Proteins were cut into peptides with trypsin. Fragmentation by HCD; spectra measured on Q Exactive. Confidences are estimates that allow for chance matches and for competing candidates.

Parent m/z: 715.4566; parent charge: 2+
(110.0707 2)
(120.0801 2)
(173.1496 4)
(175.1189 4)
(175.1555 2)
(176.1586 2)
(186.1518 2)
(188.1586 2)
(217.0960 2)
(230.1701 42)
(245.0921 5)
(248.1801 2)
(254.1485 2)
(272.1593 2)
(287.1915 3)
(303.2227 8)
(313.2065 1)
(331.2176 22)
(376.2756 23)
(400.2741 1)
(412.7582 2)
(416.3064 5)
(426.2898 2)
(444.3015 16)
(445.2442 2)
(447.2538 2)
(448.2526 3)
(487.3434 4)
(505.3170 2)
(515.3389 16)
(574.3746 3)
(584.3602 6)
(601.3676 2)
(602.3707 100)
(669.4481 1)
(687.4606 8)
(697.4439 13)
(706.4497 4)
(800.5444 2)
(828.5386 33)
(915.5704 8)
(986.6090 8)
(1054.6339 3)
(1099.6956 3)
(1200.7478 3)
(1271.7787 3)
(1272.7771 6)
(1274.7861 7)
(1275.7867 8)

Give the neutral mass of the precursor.
1428.899 Da, which is the difference m/z − 1.00728 multiplied by 2.

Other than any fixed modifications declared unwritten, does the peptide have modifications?
Yes, the peptide is modified: a TMT 6/10/11-plex tag on the N-terminus and a TMT 6/10/11-plex tag on K9.

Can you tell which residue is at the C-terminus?
Lysine (K).

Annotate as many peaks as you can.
{"376.2756": "y1+ +K[TMT6plex]", "505.3170": "y2+ +E", "915.5704": "y6+", "986.6090": "y7+ +A", "1099.6956": "y8+ +L", "331.2176": "b1+ +[TMT6plex]-T", "444.3015": "b2+ +L", "515.3389": "b3+ +A", "602.3707": "b4+ +S", "828.5386": "b6+ +LL", "1054.6339": "b8+ +PE", "426.2898": "b2-H2O+", "584.3602": "b4-H2O+", "697.4439": "b5-H2O+", "303.2227": "a1+", "416.3064": "a2+", "487.3434": "a3+", "574.3746": "a4+", "800.5444": "a6+", "706.4497": "parent-H2O++", "254.1485": "int(LAS-H2O)", "272.1593": "int(LAS)", "230.1701": "tag ion"}

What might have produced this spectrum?
[TMT6plex]-TLASLLPEK[TMT6plex]
Match confidence: 99%
Close rivals: n/a

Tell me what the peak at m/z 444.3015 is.
The peak at m/z 444.3015 comes from b2+, that is, the first 2 residues (TL), charge 1+.

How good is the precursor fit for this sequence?
Calculated m/z 715.4552 implies an error of +2.0 ppm.

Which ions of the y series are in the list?
y1, y2, y6, y7 and y8.